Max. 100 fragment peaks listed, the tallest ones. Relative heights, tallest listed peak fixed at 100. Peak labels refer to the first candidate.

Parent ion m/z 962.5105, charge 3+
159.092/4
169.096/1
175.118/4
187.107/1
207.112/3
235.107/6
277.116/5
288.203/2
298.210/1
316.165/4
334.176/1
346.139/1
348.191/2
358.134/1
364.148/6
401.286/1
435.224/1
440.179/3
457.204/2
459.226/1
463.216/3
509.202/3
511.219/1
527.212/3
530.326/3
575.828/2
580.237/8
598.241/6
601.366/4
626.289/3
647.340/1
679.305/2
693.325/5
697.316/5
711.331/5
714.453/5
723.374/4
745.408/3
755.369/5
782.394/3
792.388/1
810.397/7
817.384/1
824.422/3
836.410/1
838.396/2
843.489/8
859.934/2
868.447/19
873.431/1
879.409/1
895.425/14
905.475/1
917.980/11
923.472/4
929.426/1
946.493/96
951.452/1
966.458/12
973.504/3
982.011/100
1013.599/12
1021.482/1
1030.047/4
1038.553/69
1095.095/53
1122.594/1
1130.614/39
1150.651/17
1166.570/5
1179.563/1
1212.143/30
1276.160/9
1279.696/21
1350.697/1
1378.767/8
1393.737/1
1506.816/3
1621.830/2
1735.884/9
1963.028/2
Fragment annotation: y18^2+ 982.01 | y17^2+ 946.49 | y19^2+ 1038.55 | y20^2+ 1095.10 | y21^2+ 1130.61 | y22^2+ 1212.14 | y11 1279.70 | y15^2+ 868.45 | y10 1150.65 | y9 1013.60 | y16^2+ 917.98 | y12 1378.77 | y7 843.49 | b7 810.40 | internal SFE 364.15 | internal SF 235.11 | y6 714.45 | b6 697.32 | internal FE 277.12 | b3-18 316.17 | b8 923.47 | y19-17^2+ 1030.05 | y1 175.12 | y5 601.37 | y13 1506.82 | internal SFEY 527.21 | b4 463.22 | internal SF-28 207.11 | y13-17^2+ 745.41 | y4 530.33 | y18-17^2+ 973.50 | internal FEY 440.18 | b5 626.29 | internal YAL 348.19 | y2 288.20 | y15-17^2+ 859.93 | y14 1621.83 | y18 1963.03 | b6-18 679.31 | y10^2+ 575.83 | internal VNDQ 457.20 | b3 334.18 | b8-18 905.48 | b2 187.11 | y3 401.29 | internal SFE-18 346.14 | a4 435.22 | y25^2+ 1393.74 | b2-18 169.10 | internal FEYA 511.22 | internal ALL 298.21 | internal NDQ 358.13 | b7-18 792.39
Putative peptide: VSFEYALLAGVNDQVEHAVELAELLR
Assignment confidence: 0.99
Alternatives: nothing close
Formula: C130H205N33O41; Calculated monoisotopic mass: 2884.4971 Da; Explained intensity: 84%; Order not fixed by the main ion series: A18-V19

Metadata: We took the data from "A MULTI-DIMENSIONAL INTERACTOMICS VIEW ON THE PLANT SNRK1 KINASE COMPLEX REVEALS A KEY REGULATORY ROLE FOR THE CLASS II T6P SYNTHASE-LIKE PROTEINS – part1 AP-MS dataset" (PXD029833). The material is from Arabidopsis thaliana. The study maps the protein interaction landscape of the plant SnRK1 kinase complex in Arabidopsis. This part holds affinity purification–mass spectrometry runs of GSrhino-tagged SnRK1 subunits and interactors, expressed in cell cultures or seedlings, with some experiments using DSP cross-linking or digitonin. GSrhino tag affinity purification on IgG magnetic beads from total protein extracts (some with DSP cross-linking or digitonin, or TAP), on-bead or in-solution Trypsin/Lys-C digestion, label-free LC-MS/MS on LTQ Orbitrap Velos or Q Exactive. Protein digestion was performed with trypsin.